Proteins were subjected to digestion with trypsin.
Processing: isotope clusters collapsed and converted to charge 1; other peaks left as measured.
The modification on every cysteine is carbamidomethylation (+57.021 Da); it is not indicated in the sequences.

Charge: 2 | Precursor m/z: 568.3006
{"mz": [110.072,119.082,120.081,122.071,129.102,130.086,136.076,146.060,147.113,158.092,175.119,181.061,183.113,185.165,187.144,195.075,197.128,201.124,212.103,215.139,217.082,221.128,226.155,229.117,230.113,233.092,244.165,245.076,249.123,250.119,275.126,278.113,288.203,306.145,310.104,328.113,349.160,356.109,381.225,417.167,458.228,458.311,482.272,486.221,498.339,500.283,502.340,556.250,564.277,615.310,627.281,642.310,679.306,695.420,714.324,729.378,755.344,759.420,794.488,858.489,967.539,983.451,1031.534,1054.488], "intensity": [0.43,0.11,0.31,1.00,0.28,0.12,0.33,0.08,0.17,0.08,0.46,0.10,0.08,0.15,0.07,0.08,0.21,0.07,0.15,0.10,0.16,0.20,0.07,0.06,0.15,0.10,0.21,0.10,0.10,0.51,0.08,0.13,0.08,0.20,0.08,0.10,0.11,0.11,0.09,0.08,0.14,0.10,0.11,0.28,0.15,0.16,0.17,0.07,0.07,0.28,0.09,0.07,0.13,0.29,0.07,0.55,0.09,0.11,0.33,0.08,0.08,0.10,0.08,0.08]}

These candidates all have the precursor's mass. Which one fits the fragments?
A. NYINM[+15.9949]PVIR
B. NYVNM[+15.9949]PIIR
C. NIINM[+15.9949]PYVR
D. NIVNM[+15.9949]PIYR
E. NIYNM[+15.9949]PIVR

B

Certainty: 99%
Fragment ions:
136.076	immonium Y
158.092	y(1)-NH3
175.119	y(1)
250.119	a(2)
278.113	b(2)
288.203	y(2)
498.339	y(4)
695.420	y(6)-CH4SO
759.420	y(6)
794.488	y(7)-CH4SO
858.489	y(7)